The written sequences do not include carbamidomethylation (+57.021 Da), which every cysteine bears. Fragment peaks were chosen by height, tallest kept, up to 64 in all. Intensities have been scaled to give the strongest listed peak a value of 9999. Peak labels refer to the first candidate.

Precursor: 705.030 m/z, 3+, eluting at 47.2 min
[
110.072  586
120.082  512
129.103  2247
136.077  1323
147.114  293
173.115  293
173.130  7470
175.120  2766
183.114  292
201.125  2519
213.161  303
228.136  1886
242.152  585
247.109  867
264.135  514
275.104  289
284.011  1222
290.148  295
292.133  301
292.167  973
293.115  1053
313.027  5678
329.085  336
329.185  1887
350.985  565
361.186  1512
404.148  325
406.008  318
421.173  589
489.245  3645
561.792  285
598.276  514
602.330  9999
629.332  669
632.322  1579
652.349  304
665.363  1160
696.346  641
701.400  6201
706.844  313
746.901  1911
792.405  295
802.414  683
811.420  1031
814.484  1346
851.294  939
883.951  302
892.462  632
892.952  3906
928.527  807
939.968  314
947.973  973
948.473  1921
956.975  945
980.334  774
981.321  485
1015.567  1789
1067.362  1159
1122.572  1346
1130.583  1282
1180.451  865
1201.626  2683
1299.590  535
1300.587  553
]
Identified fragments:
175.120: y1
290.148: y2
361.186: y3
489.245: y4
602.330: y5
701.400: y6
814.484: y7
928.527: y8
1015.567: y9
1130.583: y10
1201.626: y11
665.363: y12(2+)
746.901: y13(2+)
811.420: y14(2+)
892.952: y15(2+)
956.975: y16(2+)
201.125: b2
329.185: b3
1299.590: b11
706.844: b12(2+)
802.414: y14-18(2+)
883.951: y15-18(2+)
947.973: y16-18(2+)
948.473: y16-17(2+)
183.114: b2-18
173.130: a2
213.161: internal-LV
228.136: internal-NL
242.152: internal-LQ
264.135: internal-QY-28
275.104: internal-YE-18
292.133: internal-QY
292.167: internal-YK
293.115: internal-YE
421.173: internal-QYE
136.077: immonium Y
1300.587: b11 M+1
Peptide: SLQYEYKAN(+0.98)SNLVLQADR
Match confidence: 0.99
Mods: deamidation on N9 | Theoretical neutral mass: 2112.0487 Da | Bond coverage: 16 of 17 | Protein's organism: Homo sapiens

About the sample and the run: Organism(s): Homo sapiens. The enzyme used for digestion was trypsin. How were the ions fragmented? By HCD.